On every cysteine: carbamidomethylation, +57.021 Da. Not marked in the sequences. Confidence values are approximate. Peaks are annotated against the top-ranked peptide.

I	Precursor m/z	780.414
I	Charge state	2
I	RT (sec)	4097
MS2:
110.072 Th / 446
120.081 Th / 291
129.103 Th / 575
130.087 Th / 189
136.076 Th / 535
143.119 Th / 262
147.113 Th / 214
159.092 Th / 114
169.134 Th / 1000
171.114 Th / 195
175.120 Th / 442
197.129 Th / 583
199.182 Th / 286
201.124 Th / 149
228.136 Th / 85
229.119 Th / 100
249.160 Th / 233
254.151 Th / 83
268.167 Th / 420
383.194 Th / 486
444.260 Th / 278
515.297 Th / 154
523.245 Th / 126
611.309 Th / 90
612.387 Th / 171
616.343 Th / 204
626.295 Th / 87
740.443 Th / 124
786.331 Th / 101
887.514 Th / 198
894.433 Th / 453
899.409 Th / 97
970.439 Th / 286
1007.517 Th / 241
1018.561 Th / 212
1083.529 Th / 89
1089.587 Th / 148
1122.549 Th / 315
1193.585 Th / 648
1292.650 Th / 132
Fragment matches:
ion	m/z
y1+ +R	175.120
y4+ +PAT	444.260
y5+ +A	515.297
y6+ +T	616.343
y8+ +DY	894.433
y9+ +I	1007.517
y10+ +D	1122.549
y11+ +A	1193.585
y12+ +V	1292.650
b2+ +GL	171.114
b3+ +P	268.167
a2+	143.119
internal-PVAD	383.194
internal-PVADID	611.309
immonium Y	136.076
ID: GLPVADIDYTAPATR
Est. probability: 0.99
Calculated monoisotopic mass: 1558.7991 Da
Intensity explained: 45%
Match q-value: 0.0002
Taxon: Kuenenia stuttgartiensis
Precursor neutral mass: 1558.813 Da
Residues whose order the peaks leave open: G1-L2, D8-Y9, P12-T14

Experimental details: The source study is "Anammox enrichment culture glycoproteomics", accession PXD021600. Species listed for the study: Candidatus Kuenenia stuttgartensis and Candidatus Brocadia sapporoensis. Conditions of this sample: material: enrichment culture biomass. The enzyme used for digestion was trypsin. The spectra come from Q Exactive, and fragmentation was by HCD.